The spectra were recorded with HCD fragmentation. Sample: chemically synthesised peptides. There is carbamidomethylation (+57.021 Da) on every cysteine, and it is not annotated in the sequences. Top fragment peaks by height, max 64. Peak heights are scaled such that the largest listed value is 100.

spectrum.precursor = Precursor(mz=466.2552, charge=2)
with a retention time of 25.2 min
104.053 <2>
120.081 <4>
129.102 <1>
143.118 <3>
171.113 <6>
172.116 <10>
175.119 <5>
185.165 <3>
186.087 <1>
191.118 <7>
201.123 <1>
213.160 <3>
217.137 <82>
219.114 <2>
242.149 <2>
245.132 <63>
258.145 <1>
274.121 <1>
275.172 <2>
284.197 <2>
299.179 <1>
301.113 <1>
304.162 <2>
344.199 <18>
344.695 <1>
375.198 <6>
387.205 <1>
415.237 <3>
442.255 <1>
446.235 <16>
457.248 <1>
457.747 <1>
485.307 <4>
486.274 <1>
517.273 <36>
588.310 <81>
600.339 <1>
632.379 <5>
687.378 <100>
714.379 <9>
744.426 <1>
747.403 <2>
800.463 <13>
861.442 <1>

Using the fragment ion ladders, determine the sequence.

Precursor neutral mass is 930.496 Da (m/z 466.2552, charge state 2+).

y series, C-terminal residue first, counted from water plus a proton (19.018):
y1 175.119: +156.101 = R
y2 304.162: +129.043 = E
y3 375.198: +71.036 = A
y4 446.235: +71.037 = A
y5 517.273: +71.038 = A
y6 588.310: +71.037 = A
y7 687.378: +99.068 = V
y8 800.463: +113.085 = L/I
Between the last y ion and the whole peptide (MH+): 131.04 = M

The b series goes from the N-terminus, and its starting value is a proton (1.007):
b2 245.132: +244.125 = a gap that may be F + P, or L/I + M (this step gives no order)
b3 344.199: +99.067 = V
b4 415.237: +71.038 = A
b5 486.274: +71.037 = A

The match is the peptide MLVAAAAER. Its calculated mass is 930.496 Da. The steps do not tell L from I, so the letters chosen there are not shown by the ladders.

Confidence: 99%
Matched peaks: 687.378 [y(7)], 217.137 [a(2)], 588.310 [y(6)], 245.132 [b(2)], 517.273 [y(5)], 344.199 [b(3)], 446.235 [y(4)], 800.463 [y(8)], 171.113 [internal VA], 375.198 [y(3)], 175.119 [y(1)], 185.165 [internal LV-CO], 415.237 [b(4)], 213.160 [internal LV], 143.118 [internal VA-CO], 104.053 [immonium M], 304.162 [y(2)], 242.149 [internal VAA], 284.197 [internal LVA], 457.747 [precursor-NH3^2], 457.248 [precursor-H2O^2], 486.274 [b(5)]